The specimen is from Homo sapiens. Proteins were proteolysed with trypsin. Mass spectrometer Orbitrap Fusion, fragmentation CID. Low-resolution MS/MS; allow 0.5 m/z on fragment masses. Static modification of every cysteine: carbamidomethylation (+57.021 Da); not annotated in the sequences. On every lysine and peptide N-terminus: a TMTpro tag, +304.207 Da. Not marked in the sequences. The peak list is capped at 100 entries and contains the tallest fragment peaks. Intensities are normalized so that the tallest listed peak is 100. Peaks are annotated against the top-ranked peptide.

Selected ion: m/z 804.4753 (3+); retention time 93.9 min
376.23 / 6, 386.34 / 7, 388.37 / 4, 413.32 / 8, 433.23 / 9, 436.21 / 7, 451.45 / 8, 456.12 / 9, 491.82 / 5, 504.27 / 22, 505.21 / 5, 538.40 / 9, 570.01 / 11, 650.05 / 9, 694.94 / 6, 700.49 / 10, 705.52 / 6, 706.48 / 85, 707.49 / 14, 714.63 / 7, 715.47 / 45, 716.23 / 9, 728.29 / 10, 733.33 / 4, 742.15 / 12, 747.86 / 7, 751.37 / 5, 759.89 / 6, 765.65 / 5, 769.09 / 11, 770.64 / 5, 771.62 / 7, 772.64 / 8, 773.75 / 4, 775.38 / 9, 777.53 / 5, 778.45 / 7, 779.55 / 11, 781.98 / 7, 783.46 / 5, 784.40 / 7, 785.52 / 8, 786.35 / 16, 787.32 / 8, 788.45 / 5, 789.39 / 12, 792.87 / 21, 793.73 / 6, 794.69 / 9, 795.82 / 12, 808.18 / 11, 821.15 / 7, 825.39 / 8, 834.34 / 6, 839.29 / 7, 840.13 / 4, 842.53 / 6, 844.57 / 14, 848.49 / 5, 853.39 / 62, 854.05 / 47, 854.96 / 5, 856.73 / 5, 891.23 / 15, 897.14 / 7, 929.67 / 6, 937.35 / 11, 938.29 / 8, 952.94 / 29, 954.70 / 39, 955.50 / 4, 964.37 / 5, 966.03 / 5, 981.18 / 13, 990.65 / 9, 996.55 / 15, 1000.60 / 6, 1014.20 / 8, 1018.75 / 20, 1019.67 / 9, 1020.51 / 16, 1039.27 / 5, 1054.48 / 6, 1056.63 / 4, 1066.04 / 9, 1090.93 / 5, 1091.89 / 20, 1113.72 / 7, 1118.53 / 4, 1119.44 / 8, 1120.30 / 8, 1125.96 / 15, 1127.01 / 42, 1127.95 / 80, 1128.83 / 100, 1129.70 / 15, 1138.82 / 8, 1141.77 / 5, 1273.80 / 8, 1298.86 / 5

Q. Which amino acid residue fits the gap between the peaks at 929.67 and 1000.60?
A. Here the gap is 70.93, a match for alanine (A) with its residue mass of 71.04.

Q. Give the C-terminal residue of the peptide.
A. K = lysine.

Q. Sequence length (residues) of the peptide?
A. Residues: 16.

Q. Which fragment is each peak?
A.
mz,ion
451.45,y1 +K
538.40,y2 +S
706.48,y4 +PA
1138.82,y5 +K
570.01,y5++
1298.86,y6 +C
650.05,y6++
742.15,y8++ +AL
785.52,y9++ +S
821.15,y10++ +A
856.73,y11++ +A
954.70,y13++ +PV
1018.75,y15++ +GA
376.23,b1 +A
433.23,b2 +G
504.27,b3 +A
700.49,b5 +PV
842.53,b7 +AA
929.67,b8 +S
1000.60,b9 +A
1113.72,b10 +L
1273.80,b11 +C
853.39,b12++ +K
844.57,b12-H2O++
981.18,b15++ or y14-H2O++
505.21,b3 isotope
707.49,y4 isotope

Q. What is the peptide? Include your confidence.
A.
1. AGAPVAASALCKPASK - very strong, 99%

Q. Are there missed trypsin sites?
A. There are none.

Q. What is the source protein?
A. Trinucleotide repeat-containing gene 6C protein (TNRC6C, Q9HCJ0), residues 1065 to 1080.